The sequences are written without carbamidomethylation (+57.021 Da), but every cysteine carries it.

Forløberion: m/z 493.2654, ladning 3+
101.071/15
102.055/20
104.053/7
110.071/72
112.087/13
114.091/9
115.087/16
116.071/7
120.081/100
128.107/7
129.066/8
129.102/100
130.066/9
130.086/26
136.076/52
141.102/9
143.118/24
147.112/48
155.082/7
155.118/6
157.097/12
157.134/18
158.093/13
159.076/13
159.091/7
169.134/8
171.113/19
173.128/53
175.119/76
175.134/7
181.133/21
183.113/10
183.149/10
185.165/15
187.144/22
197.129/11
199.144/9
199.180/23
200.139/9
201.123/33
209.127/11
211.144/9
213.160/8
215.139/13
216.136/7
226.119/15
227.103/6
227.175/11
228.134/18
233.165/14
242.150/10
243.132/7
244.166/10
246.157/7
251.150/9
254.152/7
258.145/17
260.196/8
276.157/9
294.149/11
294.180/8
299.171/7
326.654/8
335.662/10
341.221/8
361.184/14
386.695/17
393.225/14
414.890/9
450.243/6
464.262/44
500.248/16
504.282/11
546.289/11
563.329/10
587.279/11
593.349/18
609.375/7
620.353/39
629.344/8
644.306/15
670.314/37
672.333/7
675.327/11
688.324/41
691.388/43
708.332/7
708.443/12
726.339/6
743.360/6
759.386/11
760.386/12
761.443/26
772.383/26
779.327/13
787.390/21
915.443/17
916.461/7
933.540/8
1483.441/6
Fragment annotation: {"175.119": "y1", "246.157": "y2", "393.225": "y3", "464.262": "y4", "563.329": "y5", "620.353": "y6", "691.388": "y7", "500.248": "b4", "587.279": "b5", "688.324": "b6", "787.390": "b7", "915.443": "b9", "158.093": "y1-NH3", "670.314": "b6-H2O", "335.662": "b6-H2O^2", "228.134": "int. VAG", "299.171": "int. AGVA", "112.087": "immonium R-NH3", "120.081": "immonium F"}
ID: RIDDSTVAGVAFAR [secure]
PTMs: none
Error: +4.0 ppm
Matched intensity: 31%
Backbone bonds with an ion: 10 of 13
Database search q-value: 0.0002
Protein: Brefeldin A-inhibited guanine nucleotide-exchange protein 3 (ARFGEF3, Q5TH69)
Residues: 849-862
Species: Homo sapiens
Measured neutral mass: 1476.774 Da
Residues whose order the peaks leave open: R1-D4

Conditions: Sample organism: Homo sapiens. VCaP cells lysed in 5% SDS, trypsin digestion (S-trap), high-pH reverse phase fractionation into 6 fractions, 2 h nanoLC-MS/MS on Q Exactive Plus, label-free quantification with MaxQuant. The sample: strain: VCaP; material: prostate cancer cell line. The proteins were cleaved with trypsin. These are HCD spectra acquired on Q Exactive Plus.